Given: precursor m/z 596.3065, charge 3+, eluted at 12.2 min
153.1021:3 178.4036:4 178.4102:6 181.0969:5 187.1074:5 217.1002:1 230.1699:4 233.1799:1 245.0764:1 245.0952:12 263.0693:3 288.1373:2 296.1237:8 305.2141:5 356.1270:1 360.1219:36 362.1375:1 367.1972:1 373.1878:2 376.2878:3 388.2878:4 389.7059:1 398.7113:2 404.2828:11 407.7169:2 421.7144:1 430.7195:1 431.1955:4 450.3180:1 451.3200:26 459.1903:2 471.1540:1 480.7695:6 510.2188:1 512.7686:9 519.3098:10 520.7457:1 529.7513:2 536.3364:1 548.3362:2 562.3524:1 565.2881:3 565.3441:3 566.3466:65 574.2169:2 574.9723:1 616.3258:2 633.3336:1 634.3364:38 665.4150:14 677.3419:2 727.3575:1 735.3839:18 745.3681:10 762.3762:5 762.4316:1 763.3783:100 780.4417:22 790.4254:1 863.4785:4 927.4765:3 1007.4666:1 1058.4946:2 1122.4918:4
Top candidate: (+304.21)-VDDEPM(+15.99)DVDK(+304.21) - firm, 99%
PTMs: a TMTpro tag on the N-terminus, oxidation on M6 and a TMTpro tag on K10 | Elemental formula: C63[13C]14H125N13[15N]4O28S | Calculated monoisotopic mass: 1785.8952 Da | Precursor error: +1.4 ppm | Share of listed intensity explained: 83%
Peaks accounted for:
153.1021 3 none
178.4036 4 none
178.4102 6 none
181.0969 5 none
187.1074 5 none
217.1002 1 PM(+15.99)-CO internal
230.1699 4 none
233.1799 1 none
245.0764 1 DE internal
245.0952 12 PM(+15.99) internal
263.0693 3 M(+15.99)D internal
288.1373 2 none
296.1237 8 none
305.2141 5 intact tag
356.1270 1 none
360.1219 36 PM(+15.99)D internal
362.1375 1 M(+15.99)DV internal
367.1972 1 none
373.1878 2 none
376.2878 3 a1
388.2878 4 none
389.7059 1 none
398.7113 2 none
404.2828 11 b1
407.7169 2 none
421.7144 1 none
430.7195 1 none
431.1955 4 none
450.3180 1 none
451.3200 26 y1
459.1903 2 PM(+15.99)DV internal
471.1540 1 none
480.7695 6 y6-CH4SO²⁺
510.2188 1 none
512.7686 9 y6²⁺
519.3098 10 b2
520.7457 1 none
529.7513 2 none
536.3364 1 none
548.3362 2 y2-H2O
562.3524 1 none
565.2881 3 none
565.3441 3 none
566.3466 65 y2
574.2169 2 PM(+15.99)DVD internal
574.9723 1 parent-CH4SO³⁺
616.3258 2 b3-H2O
633.3336 1 none
634.3364 38 b3
665.4150 14 y3
677.3419 2 none
727.3575 1 none
735.3839 18 a4
745.3681 10 b4-H2O
762.3762 5 none
762.4316 1 y4-H2O
763.3783 100 b4
780.4417 22 y4
790.4254 1 none
863.4785 4 y5-CH4SO
927.4765 3 y5
1007.4666 1 b6
1058.4946 2 b7-CH4SO
1122.4918 4 b7

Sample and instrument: The sample analysed here came from Homo sapiens. The protease here was trypsin. Acquired on Orbitrap Fusion Lumos with HCD.